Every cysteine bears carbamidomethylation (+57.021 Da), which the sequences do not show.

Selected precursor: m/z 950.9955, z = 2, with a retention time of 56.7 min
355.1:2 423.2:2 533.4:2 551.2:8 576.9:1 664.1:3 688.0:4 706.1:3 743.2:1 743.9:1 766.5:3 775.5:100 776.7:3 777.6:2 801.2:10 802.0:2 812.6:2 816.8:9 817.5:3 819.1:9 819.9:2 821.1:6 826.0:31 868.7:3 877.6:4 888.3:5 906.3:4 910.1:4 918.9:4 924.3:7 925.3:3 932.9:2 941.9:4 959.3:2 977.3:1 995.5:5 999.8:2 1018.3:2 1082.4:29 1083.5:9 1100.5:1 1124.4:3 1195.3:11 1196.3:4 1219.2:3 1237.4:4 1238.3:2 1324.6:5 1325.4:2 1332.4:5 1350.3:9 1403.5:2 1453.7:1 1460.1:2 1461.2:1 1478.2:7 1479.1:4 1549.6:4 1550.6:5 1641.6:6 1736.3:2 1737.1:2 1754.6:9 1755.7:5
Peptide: SYTPQEISAM[+15.9949]ILQYLK (confident)
Modifications: oxidation on M10
Elemental formula: C86H137N19O27S
Calculated monoisotopic mass: 1899.9652 Da
Error: +5.9 ppm
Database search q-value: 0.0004
Species: Trichococcus patagoniensis
Measured neutral mass: 1899.976 Da
Residues whose order the peaks leave open: S1-Y2, P4-Q5
Peaks accounted for: y3 (423.2), y4 (551.2), y5 (664.1), b6-H2O (688.0), b6 (706.1), y13++ (775.5), b7-H2O (801.2), b7-H2O isotope (802.0), y14-H2O++ (816.8), b7 (819.1), b7 isotope (819.9), y14++ (826.0), b8-H2O (888.3), b8 (906.3), y7 (924.3), y7 isotope (925.3), precursor-H2O++ (941.9), b9-H2O (959.3), y8 (995.5), y9 (1082.4), y9 isotope (1083.5), b10 (1124.4), y10 (1195.3), y10 isotope (1196.3), b11 (1237.4), b11 isotope (1238.3), y11 (1324.6), b12-H2O (1332.4), b12 (1350.3), y13 (1549.6), y13 isotope (1550.6), b14 (1641.6), b15 (1754.6), b15 isotope (1755.7)

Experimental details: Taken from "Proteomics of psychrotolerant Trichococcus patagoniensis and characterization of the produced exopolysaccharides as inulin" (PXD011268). The sample material stems from Trichococcus patagoniensis. Sample conditions: strain: DSM 18806T; material: cells; treatment: growth at 30 °C; extract: French press lysate, in-gel tryptic digest; fraction: gel slice b. The protein sample was treated with trypsin for digestion. Instrument: LTQ Orbitrap, CID. Expect fragment mass errors of up to 0.5 m/z.